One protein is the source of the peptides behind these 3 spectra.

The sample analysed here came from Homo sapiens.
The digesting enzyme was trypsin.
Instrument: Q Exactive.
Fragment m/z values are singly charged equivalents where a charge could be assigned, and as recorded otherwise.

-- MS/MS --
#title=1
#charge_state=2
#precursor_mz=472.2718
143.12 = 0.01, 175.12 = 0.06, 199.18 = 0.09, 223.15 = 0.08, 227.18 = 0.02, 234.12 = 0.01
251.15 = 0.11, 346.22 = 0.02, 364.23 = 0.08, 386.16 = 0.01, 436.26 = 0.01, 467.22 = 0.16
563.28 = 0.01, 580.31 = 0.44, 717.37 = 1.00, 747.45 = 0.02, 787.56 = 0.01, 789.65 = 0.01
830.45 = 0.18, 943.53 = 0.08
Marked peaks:
m/z 175.12: y1
m/z 199.18: a2
m/z 223.15: int(LH-CO)
m/z 227.18: b2
m/z 251.15: int(LH)
m/z 346.22: b3-H2O
m/z 364.23: b3
m/z 467.22: y3
m/z 563.28: y4-NH3
m/z 580.31: y4
m/z 717.37: y5
m/z 830.45: y6
m/z 943.53: p
Proposed peptide: ILHLYER
Estimated confidence: confident

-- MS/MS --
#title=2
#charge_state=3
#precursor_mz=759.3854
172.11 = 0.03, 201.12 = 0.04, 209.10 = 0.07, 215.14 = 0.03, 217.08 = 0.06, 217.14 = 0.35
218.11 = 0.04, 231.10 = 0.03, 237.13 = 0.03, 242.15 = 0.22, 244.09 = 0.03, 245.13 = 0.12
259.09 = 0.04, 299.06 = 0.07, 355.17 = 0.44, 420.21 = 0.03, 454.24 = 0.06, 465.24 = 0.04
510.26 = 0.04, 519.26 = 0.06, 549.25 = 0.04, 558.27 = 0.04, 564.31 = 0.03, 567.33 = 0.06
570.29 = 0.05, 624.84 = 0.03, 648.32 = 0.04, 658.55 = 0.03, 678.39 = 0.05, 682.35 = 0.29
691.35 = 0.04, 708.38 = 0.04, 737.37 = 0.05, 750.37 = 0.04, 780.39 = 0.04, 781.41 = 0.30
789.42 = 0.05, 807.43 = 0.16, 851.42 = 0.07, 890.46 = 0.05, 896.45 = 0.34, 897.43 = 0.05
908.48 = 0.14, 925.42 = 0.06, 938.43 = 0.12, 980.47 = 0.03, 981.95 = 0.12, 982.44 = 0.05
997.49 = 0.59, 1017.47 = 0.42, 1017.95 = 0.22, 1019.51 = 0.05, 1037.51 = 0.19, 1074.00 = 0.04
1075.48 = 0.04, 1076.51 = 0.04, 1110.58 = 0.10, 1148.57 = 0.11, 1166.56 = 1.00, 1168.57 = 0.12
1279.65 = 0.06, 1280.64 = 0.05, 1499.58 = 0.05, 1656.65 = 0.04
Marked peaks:
m/z 201.12: int(TV)
m/z 209.10: int(HA)
m/z 215.14: int(IT)
m/z 217.08: int(TD)
m/z 218.11: y2
m/z 231.10: int(TE)
m/z 237.13: int(VH)
m/z 242.15: b2
m/z 259.09: int(EE)
m/z 355.17: y3
m/z 454.24: y4
m/z 465.24: int(DLVH)
m/z 510.26: b9-H2O(2+)
m/z 519.26: b9(2+)
m/z 567.33: y5
m/z 682.35: y6
m/z 708.38: b6
m/z 781.41: y7
m/z 789.42: b7-H2O
m/z 807.43: b7
m/z 890.46: b8-H2O
m/z 896.45: y8
m/z 908.48: b8
m/z 980.47: y9-NH3
m/z 997.49: y9
m/z 1019.51: b9-H2O
m/z 1037.51: b9
m/z 1110.58: y10
m/z 1148.57: b10-H2O
m/z 1166.56: b10
m/z 1279.65: b11
Proposed peptide: LQVEHTVTEEITDVDLVHAQ
Estimated confidence: confident

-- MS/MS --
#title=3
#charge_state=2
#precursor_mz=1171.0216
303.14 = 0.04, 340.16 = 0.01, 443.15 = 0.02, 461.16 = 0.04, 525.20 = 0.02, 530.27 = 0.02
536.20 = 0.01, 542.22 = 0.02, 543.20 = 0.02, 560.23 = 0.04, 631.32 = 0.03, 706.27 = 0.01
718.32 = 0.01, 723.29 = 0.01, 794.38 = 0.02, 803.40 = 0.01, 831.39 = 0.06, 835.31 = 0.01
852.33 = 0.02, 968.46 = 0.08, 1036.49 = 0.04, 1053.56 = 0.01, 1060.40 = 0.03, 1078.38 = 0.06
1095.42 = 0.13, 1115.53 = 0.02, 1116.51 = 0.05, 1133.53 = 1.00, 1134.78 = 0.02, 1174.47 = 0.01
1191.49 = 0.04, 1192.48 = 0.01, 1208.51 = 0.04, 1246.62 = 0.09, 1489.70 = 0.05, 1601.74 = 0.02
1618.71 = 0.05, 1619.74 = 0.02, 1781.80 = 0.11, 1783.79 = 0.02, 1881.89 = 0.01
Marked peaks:
m/z 303.14: y2
m/z 340.16: int(PGGQ)
m/z 443.15: b5-H2O
m/z 461.16: b5
m/z 530.27: y4
m/z 536.20: int(YENE)
m/z 542.22: b6-H2O
m/z 543.20: b6-NH3
m/z 560.23: b6
m/z 631.32: y5
m/z 706.27: b7-NH3
m/z 723.29: b7
m/z 794.38: y6
m/z 835.31: b8-NH3
m/z 852.33: b8
m/z 1036.49: y9
m/z 1078.38: b10-NH3
m/z 1095.42: b10
m/z 1115.53: y10-H2O
m/z 1116.51: y10-NH3
m/z 1133.53: y10
m/z 1208.51: b11
m/z 1246.62: y11
m/z 1489.70: y13
m/z 1781.80: y15
Proposed peptide: SGNSDVYENEIPGGQYTNLHF
Estimated confidence: confident

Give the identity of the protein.
Pyruvate carboxylase, mitochondrial (PC, P11498).

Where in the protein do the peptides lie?
ILHLYER (257-263), LQVEHTVTEEITDVDLVHAQ (329-348), SGNSDVYENEIPGGQYTNLHF (856-876).

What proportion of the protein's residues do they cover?
The sequence coverage is 48 of 1178 residues, equal to 4%.